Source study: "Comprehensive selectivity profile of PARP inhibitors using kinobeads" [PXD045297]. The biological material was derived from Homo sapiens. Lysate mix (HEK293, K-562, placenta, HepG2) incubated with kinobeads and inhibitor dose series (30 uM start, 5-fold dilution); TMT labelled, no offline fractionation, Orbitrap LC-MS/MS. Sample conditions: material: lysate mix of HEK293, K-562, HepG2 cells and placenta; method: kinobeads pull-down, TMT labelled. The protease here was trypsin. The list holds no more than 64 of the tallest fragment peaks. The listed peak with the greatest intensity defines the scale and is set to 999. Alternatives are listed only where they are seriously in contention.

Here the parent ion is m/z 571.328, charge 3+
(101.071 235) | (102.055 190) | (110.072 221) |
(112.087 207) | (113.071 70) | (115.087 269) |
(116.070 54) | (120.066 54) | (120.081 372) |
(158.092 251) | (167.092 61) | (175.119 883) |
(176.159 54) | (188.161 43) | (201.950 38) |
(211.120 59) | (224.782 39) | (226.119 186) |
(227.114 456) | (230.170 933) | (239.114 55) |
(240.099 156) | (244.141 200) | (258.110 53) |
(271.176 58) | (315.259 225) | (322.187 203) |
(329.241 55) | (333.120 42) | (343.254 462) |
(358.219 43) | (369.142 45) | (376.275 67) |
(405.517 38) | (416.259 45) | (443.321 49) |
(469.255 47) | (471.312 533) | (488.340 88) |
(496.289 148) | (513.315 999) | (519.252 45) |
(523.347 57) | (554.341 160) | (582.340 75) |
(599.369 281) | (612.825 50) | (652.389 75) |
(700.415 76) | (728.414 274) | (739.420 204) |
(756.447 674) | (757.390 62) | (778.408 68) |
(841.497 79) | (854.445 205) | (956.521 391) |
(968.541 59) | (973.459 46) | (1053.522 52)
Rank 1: [TMT6plex]-LQQELDSRPQLR (confidence 0.99)
Modified residues: a TMT 6/10/11-plex tag on the N-terminus
Theoretical neutral mass: 1710.9580 Da
Cleavages seen: 9 of 11
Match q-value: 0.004
From protein: Isochorismatase domain-containing protein 2 (ISOC2, Q96AB3)
Location: 91-102
Protein's organism: Homo sapiens
Precursor neutral mass: 1710.962 Da
Termini: one end was not made by the enzyme
Residues whose order the peaks leave open: S7-R8, Q10-L11
Assigned peaks: y1+ +R = 175.119, y3+ +QL = 416.259, y4+ +P = 513.315, y6+ +SR = 756.447, b1+ +[TMT6plex]-L = 343.254, b2+ +Q = 471.312, b3+ +Q = 599.369, b4+ +E = 728.414, b5+ +L = 841.497, b6+ +D = 956.521, y1-NH3+ = 158.092, y2-NH3+ = 271.176, y4-NH3+ = 496.289, y5-NH3+ = 652.389, y6-NH3+ = 739.420, y7-NH3+ = 854.445, y10-NH3++ = 612.825, b3-NH3+ = 582.340, a1+ = 315.259, a2+ = 443.321, a4+ = 700.415, int(PQ) = 226.119, int(QE-H2O) = 240.099, int(SR) = 244.141, int(QE) = 258.110, int(SRPQ) = 469.255, imm Q = 101.071, imm E = 102.055, imm R-NH3 = 112.087, tag ion = 230.170